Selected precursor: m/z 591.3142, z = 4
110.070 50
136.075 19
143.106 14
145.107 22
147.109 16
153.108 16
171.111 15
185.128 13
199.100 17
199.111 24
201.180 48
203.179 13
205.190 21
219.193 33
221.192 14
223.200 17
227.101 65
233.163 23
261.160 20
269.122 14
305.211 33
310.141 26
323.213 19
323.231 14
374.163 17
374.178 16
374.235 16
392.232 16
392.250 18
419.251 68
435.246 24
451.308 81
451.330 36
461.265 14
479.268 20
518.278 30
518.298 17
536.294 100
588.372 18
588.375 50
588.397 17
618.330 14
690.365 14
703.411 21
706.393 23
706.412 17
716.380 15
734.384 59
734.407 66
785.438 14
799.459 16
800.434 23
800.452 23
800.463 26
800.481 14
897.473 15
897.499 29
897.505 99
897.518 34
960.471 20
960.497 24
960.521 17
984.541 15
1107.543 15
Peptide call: [iTRAQ8plex]-SSGPTPEFLASSPPDHK[iTRAQ8plex] - 0.99
Modified residues: an iTRAQ 8-plex tag on the N-terminus and an iTRAQ 8-plex tag on K17; Elemental formula: C91[13C]14H164N26[15N]2O33; Calculated mass: 2361.2426 Da; Intensity explained: 36%; Bond coverage: 11 of 16; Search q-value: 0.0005; Protein's organism: Felis catus; Observed mass: 2361.228 Da
Ion assignments:
y(2): 588.375
y(3): 703.411
y(4): 800.452
y(5): 897.505
y(6): 984.541
b(1): 392.250
b(2): 479.268
b(3): 536.294
b(5): 734.407
b(7): 960.497
b(8): 1107.543
b(2)-H2O: 461.265
b(3)-H2O: 518.278
b(5)-H2O: 716.380
int(PPD): 310.141
Imm-H: 110.070
intact tag: 305.211

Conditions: The biological source of the sample is Felis catus. Recorded for this sample: time: 7 days post-infection. Protein digestion was performed with trypsin. The experiment used TripleTOF 5600 as its mass spectrometer.